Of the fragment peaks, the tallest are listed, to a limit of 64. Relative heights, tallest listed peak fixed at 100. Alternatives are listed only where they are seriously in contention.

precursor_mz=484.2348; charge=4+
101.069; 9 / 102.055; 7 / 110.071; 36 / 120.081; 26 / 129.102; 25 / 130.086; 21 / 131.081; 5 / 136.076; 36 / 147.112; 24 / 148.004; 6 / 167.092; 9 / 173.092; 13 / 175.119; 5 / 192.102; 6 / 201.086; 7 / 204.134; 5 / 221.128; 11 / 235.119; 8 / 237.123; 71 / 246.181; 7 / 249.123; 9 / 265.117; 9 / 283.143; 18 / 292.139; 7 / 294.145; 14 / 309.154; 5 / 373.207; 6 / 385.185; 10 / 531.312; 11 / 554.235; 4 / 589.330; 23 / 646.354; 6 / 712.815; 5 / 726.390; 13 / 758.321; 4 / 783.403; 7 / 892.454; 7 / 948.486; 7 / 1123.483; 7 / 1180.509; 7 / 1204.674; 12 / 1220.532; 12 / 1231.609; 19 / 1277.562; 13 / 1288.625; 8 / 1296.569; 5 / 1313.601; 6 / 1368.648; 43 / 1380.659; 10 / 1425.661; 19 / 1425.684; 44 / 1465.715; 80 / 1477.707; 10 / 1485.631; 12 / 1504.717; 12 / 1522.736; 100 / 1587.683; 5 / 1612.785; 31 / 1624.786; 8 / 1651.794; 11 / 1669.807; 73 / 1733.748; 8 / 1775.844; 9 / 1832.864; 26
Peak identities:
immonium H	110.071
immonium F	120.081
immonium Y	136.076
y2	204.134
a2	237.123
b2	265.117
int PH[+57.0215]	292.139
int PH[+57.0215]FD	554.235
y6	589.330
y7	646.354
y8	783.403
y12	1231.609
y13	1425.684
y14-H2O	1504.717
y14	1522.736
y15-H2O	1651.794
y15	1669.807
y16	1832.864
Peptide matches:
  TYFPH[+57.0215]FDVSHGSAQVKG, probability 0.30
  TYFPHFD[+57.0215]VSHGSAQVKG, probability 0.25
  TYFPHFDVSH[+57.0215]GSAQVKG, probability 0.10
  [+57.0215]-TYFPHFDVSHGSAQVKG, probability 0.05

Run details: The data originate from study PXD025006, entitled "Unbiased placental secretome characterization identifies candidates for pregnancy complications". Sample source (organism): Mus musculus. Proteolytic enzyme: trypsin. Spectrometer: Q Exactive.